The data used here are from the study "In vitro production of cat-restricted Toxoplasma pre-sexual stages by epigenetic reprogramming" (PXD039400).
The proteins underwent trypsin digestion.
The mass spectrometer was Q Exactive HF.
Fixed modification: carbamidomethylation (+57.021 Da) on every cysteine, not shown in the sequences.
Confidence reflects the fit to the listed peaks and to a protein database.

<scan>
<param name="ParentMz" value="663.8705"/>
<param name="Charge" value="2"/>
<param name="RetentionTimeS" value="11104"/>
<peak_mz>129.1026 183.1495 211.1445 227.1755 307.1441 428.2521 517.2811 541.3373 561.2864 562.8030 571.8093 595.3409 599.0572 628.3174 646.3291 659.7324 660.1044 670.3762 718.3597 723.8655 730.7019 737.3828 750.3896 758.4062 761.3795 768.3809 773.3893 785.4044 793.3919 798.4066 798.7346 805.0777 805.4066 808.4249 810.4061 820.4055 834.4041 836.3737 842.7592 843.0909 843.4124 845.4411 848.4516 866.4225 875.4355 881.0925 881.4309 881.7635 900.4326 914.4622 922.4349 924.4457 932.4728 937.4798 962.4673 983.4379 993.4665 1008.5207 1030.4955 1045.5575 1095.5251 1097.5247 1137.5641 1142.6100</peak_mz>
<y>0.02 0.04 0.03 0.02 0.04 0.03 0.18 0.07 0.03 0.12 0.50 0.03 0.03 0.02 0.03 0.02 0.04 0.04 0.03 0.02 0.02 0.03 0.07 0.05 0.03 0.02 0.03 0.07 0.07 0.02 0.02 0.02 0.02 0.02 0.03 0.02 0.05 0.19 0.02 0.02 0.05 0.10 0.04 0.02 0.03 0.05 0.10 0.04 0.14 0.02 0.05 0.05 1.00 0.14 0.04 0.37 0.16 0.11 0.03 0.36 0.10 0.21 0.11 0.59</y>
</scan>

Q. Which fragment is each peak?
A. y5 at 595.3409 | y6 at 758.4062 | y7 at 845.4411 | y8 at 932.4728 | y9 at 1045.5575 | y10 at 1142.6100 | y10++ at 571.8093 | y1-H2O at 129.1026 | y8-H2O at 914.4622 | y10-H2O++ at 562.8030 | internal-IP-CO at 183.1495 | internal-IP at 211.1445

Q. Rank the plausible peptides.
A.
1) AIPLSSYFLTSK (0.99)

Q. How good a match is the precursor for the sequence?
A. The error is +2.5 ppm relative to the theoretical m/z of 663.8688.